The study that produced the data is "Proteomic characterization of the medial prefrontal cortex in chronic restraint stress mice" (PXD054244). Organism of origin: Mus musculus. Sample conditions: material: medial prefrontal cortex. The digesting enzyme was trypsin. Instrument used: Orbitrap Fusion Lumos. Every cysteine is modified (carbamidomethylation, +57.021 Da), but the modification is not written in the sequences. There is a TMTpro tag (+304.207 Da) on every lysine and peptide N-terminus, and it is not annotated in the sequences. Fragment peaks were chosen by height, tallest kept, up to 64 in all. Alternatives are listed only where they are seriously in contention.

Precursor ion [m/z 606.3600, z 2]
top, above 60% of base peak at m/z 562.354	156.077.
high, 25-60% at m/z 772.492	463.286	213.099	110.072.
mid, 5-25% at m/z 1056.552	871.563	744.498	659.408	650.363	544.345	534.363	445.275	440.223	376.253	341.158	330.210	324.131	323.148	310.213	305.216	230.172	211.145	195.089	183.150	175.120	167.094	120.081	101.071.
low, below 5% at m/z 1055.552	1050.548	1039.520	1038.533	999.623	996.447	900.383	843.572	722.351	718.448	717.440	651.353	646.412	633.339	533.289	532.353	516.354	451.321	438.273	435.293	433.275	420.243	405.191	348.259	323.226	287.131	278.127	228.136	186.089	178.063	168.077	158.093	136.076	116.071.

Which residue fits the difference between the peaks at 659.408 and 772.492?
The observed gap, 113.084, agrees with the residue mass of leucine or isoleucine (L/I), 113.084.

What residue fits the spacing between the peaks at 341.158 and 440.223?
Taking the difference yields 99.065, in agreement with valine (V), residue mass 99.068.

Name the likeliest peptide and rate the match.
ASVPLVQGH, 99%

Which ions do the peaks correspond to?
156.077 is y1 | 213.099 is y2 | 341.158 is y3 | 440.223 is y4 | 650.363 is y6 | 376.253 is b1 | 463.286 is b2 | 562.354 is b3 | 659.408 is b4 | 772.492 is b5 | 871.563 is b6 | 999.623 is b7 | 195.089 is y2-H2O | 323.148 is y3-H2O | 324.131 is y3-NH3 | 633.339 is y6-NH3 | 445.275 is b2-H2O | 544.345 is b3-H2O | 348.259 is a1 | 435.293 is a2 | 534.363 is a3 | 744.498 is a5 | 843.572 is a6 | 158.093 is int. QG-CO | 183.150 is int. PL-CO | 186.089 is int. QG | 211.145 is int. PL | 228.136 is int. VQ | 310.213 is int. VPL | 438.273 is int. PLVQ | 101.071 is Imm-Q | 110.072 is Imm-H | 305.216 is tag ion

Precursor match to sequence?
Error +4.9 ppm vs. calculated m/z 606.3570.